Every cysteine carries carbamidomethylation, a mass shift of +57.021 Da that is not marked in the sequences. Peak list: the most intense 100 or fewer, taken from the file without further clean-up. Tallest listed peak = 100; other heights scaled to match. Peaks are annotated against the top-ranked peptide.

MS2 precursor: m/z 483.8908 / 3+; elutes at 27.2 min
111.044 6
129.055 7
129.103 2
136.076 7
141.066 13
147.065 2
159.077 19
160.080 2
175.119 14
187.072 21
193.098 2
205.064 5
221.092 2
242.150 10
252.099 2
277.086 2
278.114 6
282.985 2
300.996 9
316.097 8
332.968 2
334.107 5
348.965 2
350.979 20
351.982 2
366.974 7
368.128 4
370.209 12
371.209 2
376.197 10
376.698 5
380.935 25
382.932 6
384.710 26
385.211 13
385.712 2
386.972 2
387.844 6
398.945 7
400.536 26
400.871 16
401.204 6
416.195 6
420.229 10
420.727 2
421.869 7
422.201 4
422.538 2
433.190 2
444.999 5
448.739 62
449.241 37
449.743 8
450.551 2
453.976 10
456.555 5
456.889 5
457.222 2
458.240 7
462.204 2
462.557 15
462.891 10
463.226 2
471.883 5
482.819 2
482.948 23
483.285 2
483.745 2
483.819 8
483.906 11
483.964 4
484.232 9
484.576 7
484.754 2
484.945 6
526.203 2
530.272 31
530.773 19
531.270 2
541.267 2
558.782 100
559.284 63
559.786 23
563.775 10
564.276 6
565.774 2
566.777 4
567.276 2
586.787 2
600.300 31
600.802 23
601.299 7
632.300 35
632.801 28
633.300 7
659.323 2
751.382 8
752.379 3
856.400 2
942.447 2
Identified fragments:
- y(1), 175.119
- y(4), 458.240
- y(7)^2, 384.710
- y(8)^2, 420.229
- y(9)^2, 448.739
- y(10)^2, 530.272
- y(11)^2, 558.782
- y(12)^2, 632.300
- y(12)^3, 421.869
- b(2), 187.072
- b(3), 334.107
- y(7)-17, 751.382
- y(7)-17^2, 376.197
- y(12)-64^2, 600.300
- b(3)-18, 316.097
- a(2), 159.077
- prec-64^3, 462.557
- internal GY-28, 193.098
- internal M(ox)G, 205.064
- internal GY, 221.092
- internal EM(ox), 277.086
- internal GYG, 278.114
- internal M(ox)GY, 368.128
- Y immonium, 136.076
- a(2) iso1, 160.080
- y(7)-17^2 iso1, 376.698
- y(7)^2 iso1, 385.211
- y(7)^2 iso2, 385.712
- y(8)^2 iso1, 420.727
- y(12)^3 iso1, 422.201
- y(12)^3 iso2, 422.538
- y(9)^2 iso1, 449.241
- y(9)^2 iso2, 449.743
- prec-64^3 iso1, 462.891
- prec-64^3 iso2, 463.226
- y(10)^2 iso1, 530.773
- y(10)^2 iso2, 531.270
- y(11)^2 iso1, 559.284
- y(11)^2 iso2, 559.786
- y(12)-64^2 iso1, 600.802
- y(12)-64^2 iso2, 601.299
- y(12)^2 iso1, 632.801
- y(12)^2 iso2, 633.300
- y(7)-17 iso1, 752.379
Peptide matches:
1. GEM(ox)GYGAPGRPGER (0.99)
PTMs: oxidation on M3; Elemental formula: C59H92N20O21S; Theoretical neutral mass: 1448.6467 Da; Measured neutral mass: 1448.651 Da

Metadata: Sample from Homo sapiens. Digestion was done with trypsin. Frag. method: HCD.